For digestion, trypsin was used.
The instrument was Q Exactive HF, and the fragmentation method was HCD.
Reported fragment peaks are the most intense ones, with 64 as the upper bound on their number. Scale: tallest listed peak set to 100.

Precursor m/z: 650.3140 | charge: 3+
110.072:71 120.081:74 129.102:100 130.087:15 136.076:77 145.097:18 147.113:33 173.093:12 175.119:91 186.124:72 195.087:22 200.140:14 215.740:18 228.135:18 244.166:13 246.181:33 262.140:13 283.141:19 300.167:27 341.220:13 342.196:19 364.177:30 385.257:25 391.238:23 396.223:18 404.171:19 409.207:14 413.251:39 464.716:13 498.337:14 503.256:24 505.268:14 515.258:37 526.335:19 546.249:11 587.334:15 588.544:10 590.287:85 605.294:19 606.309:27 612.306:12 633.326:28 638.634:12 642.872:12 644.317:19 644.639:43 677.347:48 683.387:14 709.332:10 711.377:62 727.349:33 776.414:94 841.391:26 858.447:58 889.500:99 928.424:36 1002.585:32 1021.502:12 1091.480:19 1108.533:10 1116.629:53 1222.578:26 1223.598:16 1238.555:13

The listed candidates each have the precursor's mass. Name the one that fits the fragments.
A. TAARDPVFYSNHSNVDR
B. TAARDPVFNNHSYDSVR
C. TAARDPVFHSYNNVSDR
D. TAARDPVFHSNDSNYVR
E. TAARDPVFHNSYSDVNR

TAARDPVFYSNHSNVDR (A).

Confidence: firm
Fragment annotation: y1 +R at 175.119, y4 +NVD at 503.256, y5 +S at 590.287, y6 +H at 727.349, y6 2+ at 364.177, y7 +N at 841.391, y8 +S at 928.424, y8 2+ at 464.716, y9 +Y at 1091.480, y9 2+ at 546.249, y10 +F at 1238.555, b2 +TA at 173.093, b5 +ARD at 515.258, b6 +P at 612.306, b7 +V at 711.377, b8 +F at 858.447, b9 +Y at 1021.502, b10 +S at 1108.533, b11 +N at 1222.578, y6-H2O at 709.332, a2 at 145.097, a7 at 683.387, prec-H2O 3+ at 644.317, prec-NH3 3+ at 644.639, imm H at 110.072, imm F at 120.081, imm Y at 136.076